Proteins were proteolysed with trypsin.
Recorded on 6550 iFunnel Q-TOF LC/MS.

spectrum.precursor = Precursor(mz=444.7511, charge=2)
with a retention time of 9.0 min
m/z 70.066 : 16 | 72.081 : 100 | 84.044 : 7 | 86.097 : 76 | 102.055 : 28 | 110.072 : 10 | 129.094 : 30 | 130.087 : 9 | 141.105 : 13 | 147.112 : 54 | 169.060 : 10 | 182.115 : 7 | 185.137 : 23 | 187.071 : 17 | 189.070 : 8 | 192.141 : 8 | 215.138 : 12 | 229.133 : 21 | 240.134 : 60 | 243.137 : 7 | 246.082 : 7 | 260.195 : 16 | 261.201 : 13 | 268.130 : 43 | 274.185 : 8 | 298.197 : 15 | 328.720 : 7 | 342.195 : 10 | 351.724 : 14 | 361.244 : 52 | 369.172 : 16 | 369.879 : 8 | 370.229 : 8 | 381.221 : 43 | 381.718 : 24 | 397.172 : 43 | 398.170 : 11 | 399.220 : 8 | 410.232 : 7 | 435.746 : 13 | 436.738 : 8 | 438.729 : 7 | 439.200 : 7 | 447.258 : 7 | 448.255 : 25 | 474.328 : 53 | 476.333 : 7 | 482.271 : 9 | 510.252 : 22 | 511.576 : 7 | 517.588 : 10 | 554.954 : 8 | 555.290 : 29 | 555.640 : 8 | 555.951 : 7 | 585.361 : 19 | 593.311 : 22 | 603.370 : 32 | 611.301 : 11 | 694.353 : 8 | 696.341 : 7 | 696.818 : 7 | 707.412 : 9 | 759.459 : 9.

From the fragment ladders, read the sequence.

The 2+ precursor at m/z 444.7511 corresponds to a neutral mass of 887.488 Da.

The y series is read from the C-terminus and starts from water plus a proton (19.018):
y1 147.112: +128.094 = K
y2 260.195: +113.083 = L/I
y3 361.244: +101.049 = T
y4 474.328: +113.084 = L/I
y5 603.370: +129.042 = E
y? 759.459: +156.089 = a gap that fits R, or G + V (order open)
Spacing between the final y ion and MH+: 129.04 = E

Result: E{156.089}ELTLK, incomplete where a mass is shown. Leu and Ile weigh the same, so both are written L.

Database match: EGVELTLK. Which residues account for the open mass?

Gap 156.089 -> GV (156.090)
The whole peptide comes to 887.496 Da, against 887.488 measured.

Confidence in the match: almost certain
Ions assigned: 147.112 -> y1; 260.195 -> y2; 361.244 -> y3; 474.328 -> y4; 603.370 -> y5; 351.724 -> y6++; 759.459 -> y7; 187.071 -> b2; 130.087 -> y1-NH3; 585.361 -> y5-H2O; 169.060 -> b2-H2O; 268.130 -> b3-H2O; 397.172 -> b4-H2O; 510.252 -> b5-H2O; 611.301 -> b6-H2O; 102.055 -> a1; 435.746 -> p-H2O++; 215.138 -> int LT; 399.220 -> int GVEL; 72.081 -> V immonium; 84.044 -> E-H2O immonium; 86.097 -> L/I immonium